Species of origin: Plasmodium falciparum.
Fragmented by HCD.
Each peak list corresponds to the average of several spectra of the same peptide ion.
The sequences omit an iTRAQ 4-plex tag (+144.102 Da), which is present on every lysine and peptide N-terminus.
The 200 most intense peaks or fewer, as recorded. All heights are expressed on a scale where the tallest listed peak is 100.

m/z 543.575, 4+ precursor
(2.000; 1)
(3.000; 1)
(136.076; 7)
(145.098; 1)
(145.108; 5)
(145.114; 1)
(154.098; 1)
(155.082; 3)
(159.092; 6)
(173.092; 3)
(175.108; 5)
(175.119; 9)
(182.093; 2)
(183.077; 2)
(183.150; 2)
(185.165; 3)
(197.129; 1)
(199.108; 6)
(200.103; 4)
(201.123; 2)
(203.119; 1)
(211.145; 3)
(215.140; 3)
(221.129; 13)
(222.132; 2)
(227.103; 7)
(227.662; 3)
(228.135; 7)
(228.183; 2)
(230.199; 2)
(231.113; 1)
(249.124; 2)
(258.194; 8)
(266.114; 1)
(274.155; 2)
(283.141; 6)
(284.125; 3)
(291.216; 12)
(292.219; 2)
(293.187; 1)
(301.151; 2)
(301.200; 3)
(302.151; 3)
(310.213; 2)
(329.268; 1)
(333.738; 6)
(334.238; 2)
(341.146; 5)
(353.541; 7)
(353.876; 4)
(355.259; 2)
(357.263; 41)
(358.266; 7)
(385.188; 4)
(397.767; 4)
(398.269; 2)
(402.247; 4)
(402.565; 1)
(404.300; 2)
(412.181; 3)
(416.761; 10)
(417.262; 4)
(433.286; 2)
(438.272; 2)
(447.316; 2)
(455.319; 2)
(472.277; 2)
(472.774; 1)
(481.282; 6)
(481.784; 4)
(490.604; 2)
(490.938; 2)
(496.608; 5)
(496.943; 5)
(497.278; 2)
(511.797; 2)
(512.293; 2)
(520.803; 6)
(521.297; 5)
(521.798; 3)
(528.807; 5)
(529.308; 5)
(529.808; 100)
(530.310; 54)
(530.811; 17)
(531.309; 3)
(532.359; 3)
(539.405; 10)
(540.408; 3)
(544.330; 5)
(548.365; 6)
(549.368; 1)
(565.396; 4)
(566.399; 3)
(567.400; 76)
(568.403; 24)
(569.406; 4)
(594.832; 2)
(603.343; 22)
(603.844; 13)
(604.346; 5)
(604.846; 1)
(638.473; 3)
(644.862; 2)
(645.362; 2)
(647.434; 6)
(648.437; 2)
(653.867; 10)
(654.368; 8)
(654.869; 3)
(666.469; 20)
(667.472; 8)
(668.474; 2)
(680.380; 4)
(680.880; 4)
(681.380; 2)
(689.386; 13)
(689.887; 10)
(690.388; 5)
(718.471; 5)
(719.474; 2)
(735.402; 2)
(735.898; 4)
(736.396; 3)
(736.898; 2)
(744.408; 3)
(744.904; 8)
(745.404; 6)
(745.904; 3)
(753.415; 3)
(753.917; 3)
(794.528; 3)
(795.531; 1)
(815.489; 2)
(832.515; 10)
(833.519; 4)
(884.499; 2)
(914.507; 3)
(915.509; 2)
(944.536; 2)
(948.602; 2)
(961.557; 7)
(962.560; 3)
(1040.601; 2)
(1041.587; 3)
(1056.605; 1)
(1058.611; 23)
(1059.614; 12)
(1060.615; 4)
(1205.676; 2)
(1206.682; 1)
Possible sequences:
#1 LVPLVQATFPENAVTKR - very high, 99%
PTMs: only the fixed ones
Theoretical neutral mass: 2170.2718 Da
Share of listed intensity explained: 83%
Order not fixed by the main ion series: P3-L4
Identified fragments:
529.808,y8++
567.400,b4
530.310,y8++ iso1
357.263,b2
568.403,b4 iso1
1058.611,y8
603.343,y9++
666.469,b5
530.811,y8++ iso2
603.844,y9++ iso1
221.129,int(TF-CO)
689.386,y11++
1059.614,y8 iso1
653.867,y10++
832.515,y6
416.761,y6++
539.405,a4
689.887,y11++ iso1
175.119,y1
258.194,b1
744.904,y12-NH3++
654.368,y10++ iso1
667.472,b5 iso1
961.557,y7
358.266,b2 iso1
353.541,y8+++
228.135,int(VQ)
227.103,int(PE)
481.282,y7++
745.404,y12-NH3++ iso1
283.141,int(QAT-H2O)
199.108,int(PE-CO)
548.365,y3
647.434,y4
520.803,y8-H2O++
718.471,y5
521.297,y8-NH3++
145.108,tag ion
604.346,y9++ iso2
690.388,y11++ iso2
341.146,int(PEN)
569.406,b4 iso2
680.380,y11-H2O++
200.103,int(QA)
833.519,y6 iso1
417.262,y6++ iso1
680.880,y11-H2O++ iso1
353.876,y8+++ iso1
1060.615,y8 iso2
481.784,y7++ iso1
638.473,a5
211.145,int(PL)
794.528,b6
155.082,int(AT-H2O)
962.560,y7 iso1
521.798,y8-NH3++ iso1
654.869,y10++ iso2
744.408,y12-H2O++
753.415,y12++
531.309,y8++ iso3
540.408,a4 iso1
412.181,int(PENA)
1041.587,y8-NH3
745.904,y12-NH3++ iso2
173.092,int(AT)
753.917,y12++ iso1
183.150,int(PL-CO)
230.199,a1
310.213,int(VPL)
594.832,y9-NH3++
301.151,int(QAT)
249.124,int(TF)
1205.676,y9
644.862,y10-H2O++
815.489,y6-NH3
1040.601,y8-H2O
719.474,y5 iso1
472.277,y7-H2O++
681.380,y11-H2O++ iso2
648.437,y4 iso1
438.272,int(PLVQ)
645.362,y10-H2O++ iso1
201.123,int(VT)
948.602,b8-H2O
944.536,y7-NH3
222.132,int(TF-CO) iso1
668.474,b5 iso2
447.316,y2
549.368,y3 iso1
329.268,a2
472.774,y7-H2O++ iso1
197.129,int(VP)
604.846,y9++ iso3
145.098,int(AT-CO)
795.531,b6 iso1
1206.682,y9 iso1
231.113,int(TF-H2O)
402.565,y9+++